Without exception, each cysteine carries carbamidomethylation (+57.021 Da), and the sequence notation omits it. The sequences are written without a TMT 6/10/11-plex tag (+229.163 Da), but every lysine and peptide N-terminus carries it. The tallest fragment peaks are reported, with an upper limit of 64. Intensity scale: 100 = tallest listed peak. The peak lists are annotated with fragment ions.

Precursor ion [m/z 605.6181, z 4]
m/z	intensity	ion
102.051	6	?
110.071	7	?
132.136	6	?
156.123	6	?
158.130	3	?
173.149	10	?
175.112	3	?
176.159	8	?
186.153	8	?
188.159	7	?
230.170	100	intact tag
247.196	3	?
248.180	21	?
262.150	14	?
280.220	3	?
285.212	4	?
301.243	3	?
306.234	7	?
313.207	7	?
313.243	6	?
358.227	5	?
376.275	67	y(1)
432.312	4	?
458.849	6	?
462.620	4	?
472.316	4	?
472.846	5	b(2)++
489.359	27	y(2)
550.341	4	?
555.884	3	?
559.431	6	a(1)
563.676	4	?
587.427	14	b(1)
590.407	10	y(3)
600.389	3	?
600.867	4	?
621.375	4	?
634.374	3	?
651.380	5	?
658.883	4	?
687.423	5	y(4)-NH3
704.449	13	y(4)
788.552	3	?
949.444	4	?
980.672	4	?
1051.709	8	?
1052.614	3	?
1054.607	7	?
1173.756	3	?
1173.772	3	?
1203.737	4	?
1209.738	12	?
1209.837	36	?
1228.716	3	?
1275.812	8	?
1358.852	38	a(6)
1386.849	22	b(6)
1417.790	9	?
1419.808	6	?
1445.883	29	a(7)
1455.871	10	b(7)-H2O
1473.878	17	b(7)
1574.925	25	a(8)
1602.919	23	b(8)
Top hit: KKPCGQSEINTLK
How sure: 0.99
Runners-up: -
Monoisotopic mass: 2418.4440 Da
Share of listed intensity explained: 57%
Organism: Homo sapiens
Stretches of unproven order: P3-Q6

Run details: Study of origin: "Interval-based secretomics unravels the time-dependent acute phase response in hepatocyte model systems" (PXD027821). Material from Homo sapiens was analysed. Recorded for this sample: material: secretome (cell culture supernatant). Protease used: trypsin. Instrument of acquisition: Q Exactive.